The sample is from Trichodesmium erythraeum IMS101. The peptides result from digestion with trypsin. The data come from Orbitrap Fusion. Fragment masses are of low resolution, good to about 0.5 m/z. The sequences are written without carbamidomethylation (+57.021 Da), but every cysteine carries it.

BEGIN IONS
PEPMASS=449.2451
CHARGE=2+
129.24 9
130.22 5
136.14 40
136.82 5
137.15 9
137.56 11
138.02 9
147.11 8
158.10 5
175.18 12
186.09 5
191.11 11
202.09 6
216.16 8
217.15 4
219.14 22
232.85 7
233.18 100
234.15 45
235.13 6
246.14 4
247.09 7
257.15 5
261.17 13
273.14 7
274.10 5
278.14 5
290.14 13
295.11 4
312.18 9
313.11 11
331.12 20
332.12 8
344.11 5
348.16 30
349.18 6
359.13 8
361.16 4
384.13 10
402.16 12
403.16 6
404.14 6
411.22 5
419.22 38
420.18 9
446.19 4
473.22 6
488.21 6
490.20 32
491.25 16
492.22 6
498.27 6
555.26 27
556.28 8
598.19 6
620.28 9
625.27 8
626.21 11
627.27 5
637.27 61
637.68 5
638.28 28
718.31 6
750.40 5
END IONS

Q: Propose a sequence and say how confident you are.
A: FIFAANSK
Match confidence: 0.99
Runners-up: -

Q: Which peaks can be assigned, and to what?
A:
147.11 → y1
216.16 → y2-H2O
233.18 → a2
234.15 → y2
261.17 → b2
331.12 → y3-NH3
348.16 → y3
402.16 → y4-NH3
419.22 → y4
420.18 → y4 M+1
473.22 → y5-NH3
490.20 → y5
620.28 → y6-NH3
637.27 → y6
750.40 → y7